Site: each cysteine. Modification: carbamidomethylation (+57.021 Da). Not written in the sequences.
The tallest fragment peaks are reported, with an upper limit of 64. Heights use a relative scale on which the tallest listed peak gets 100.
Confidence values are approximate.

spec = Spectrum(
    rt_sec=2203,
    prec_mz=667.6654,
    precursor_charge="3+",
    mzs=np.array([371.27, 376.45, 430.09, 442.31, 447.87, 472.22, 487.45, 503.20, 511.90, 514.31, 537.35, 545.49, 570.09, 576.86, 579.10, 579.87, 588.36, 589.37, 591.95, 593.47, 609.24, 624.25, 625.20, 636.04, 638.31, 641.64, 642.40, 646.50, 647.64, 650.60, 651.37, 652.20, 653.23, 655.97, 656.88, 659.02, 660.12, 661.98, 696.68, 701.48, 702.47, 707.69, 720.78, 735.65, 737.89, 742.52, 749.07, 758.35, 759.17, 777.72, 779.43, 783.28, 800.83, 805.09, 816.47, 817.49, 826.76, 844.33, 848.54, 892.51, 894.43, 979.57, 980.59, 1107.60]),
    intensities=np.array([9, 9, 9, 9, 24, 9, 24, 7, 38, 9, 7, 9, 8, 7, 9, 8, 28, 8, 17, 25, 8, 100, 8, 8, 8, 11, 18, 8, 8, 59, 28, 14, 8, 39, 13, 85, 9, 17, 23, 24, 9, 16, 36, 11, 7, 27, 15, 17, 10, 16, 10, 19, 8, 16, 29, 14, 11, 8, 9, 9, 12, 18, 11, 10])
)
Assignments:
mz,ion
487.45,y4
588.36,y5 +T
701.48,y6 +L
816.47,y7 +N[+0.9840]
979.57,y8 +Y
1107.60,y9 +Q
514.31,b4
642.40,b5 +Q
779.43,b6 +H
894.43,b7 +D
447.87,b7^2
511.90,b8^2 +Q
593.47,b9^2 +Y
650.60,b10^2 +N[+0.9840]
707.69,b11^2 +L
749.07,b12-H2O^2
624.25,b5-H2O or y15-H2O^3
661.98,precursor-H2O^3
589.37,y5 iso1
702.47,y6 iso1
817.49,y7 iso1
980.59,y8 iso1
Putative IDs:
#1 LDREQHDQYN[+0.9840]LTIQAR, probability 0.98
Theoretical neutral mass: 1999.9712 Da; Error: +1.6 ppm; Intensity explained: 46%; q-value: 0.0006; Protein: Protocadherin-19 (PCDH19, Q8TAB3); Organism: Homo sapiens

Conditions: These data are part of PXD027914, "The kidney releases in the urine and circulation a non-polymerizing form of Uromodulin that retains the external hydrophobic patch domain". Source organism: Homo sapiens. The sample: method: Orbitrap Fusion Lumos, trypsin digest, CID. Protease: trypsin. The fragments were produced by CID. Fragment masses are of low resolution, good to about 0.5 m/z.